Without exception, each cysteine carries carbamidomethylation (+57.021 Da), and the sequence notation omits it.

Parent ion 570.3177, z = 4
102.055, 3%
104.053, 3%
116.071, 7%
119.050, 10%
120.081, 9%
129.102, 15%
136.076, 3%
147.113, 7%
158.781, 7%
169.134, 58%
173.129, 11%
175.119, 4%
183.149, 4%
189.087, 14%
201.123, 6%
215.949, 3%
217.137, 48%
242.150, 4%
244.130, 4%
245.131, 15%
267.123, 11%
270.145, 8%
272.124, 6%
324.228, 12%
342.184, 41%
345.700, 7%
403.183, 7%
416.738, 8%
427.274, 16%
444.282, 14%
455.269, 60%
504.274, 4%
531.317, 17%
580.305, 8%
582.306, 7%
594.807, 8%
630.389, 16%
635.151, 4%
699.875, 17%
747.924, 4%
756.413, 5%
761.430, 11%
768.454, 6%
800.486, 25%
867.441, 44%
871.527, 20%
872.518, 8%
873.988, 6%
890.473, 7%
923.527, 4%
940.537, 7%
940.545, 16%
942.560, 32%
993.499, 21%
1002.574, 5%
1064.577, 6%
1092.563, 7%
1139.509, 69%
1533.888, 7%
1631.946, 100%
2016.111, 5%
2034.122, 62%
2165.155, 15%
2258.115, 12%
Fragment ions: 147.113 -> y1 +K, 444.282 -> y4 +PSL, 531.317 -> y5 +S, 800.486 -> y8 +GLV, 871.527 -> y9 +A, 942.560 -> y10 +A, 1631.946 -> y16, 873.988 -> y17(2+) +D, 923.527 -> y18(2+) +V, 2034.122 -> y20 +ST, 2165.155 -> y21 +M, 245.131 -> b2 +LM, 129.102 -> y1-H2O, 2016.111 -> y20-H2O, 217.137 -> a2, 242.150 -> VAA internal, 272.124 -> SPS internal, 403.183 -> STVD internal, 104.053 -> immonium M
What it could be:
- LMSTVDPKLN[+0.9840]HVAAGLVSPSLK (0.85)
- something unlisted (0.15)
PTMs: deamidation on N10
Elemental formula: C101H172N26O31S
Error: +0.6 ppm
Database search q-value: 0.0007
Source protein: Serine/arginine-rich splicing factor 11 (SRSF11, Q05519)
Location: 190-211
Measured neutral mass: 2277.242 Da

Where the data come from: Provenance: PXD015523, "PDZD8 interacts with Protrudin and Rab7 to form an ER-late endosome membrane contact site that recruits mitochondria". Organism(s): Homo sapiens. Protease used: trypsin. For these measurements the instrument was Q Exactive Plus. Charge deconvolution was applied to those fragments whose charge was readable.